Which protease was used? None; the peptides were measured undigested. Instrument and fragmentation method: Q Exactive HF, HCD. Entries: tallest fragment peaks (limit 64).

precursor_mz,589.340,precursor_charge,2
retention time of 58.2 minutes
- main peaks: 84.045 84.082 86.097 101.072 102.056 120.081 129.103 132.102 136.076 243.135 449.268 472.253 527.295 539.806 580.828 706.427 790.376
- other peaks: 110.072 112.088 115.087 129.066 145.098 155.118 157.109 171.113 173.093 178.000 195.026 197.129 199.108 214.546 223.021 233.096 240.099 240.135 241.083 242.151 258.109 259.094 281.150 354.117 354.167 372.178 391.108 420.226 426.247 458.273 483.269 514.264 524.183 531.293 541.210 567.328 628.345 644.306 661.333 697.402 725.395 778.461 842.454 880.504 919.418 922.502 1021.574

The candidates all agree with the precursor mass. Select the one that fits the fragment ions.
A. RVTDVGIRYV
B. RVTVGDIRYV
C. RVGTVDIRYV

(A)

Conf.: confident, 99%
Interpreted peaks:
* 86.097 = Imm-L/I
* 112.088 = Imm-R-NH3
* 136.076 = Imm-Y
* 281.150 = y2
* 420.226 = y3-NH3
* 449.268 = b8(2+)
* 472.253 = b4
* 580.828 = p-NH3(2+)
* 628.345 = b6
* 706.427 = y6
* 880.504 = b8-NH3
* 922.502 = y8
* 1021.574 = y9
Probably co-isolated: KEANAFEEQL (2+), giving y1 132.102, b5 514.264, b6 661.333, b7 790.376, b8 919.418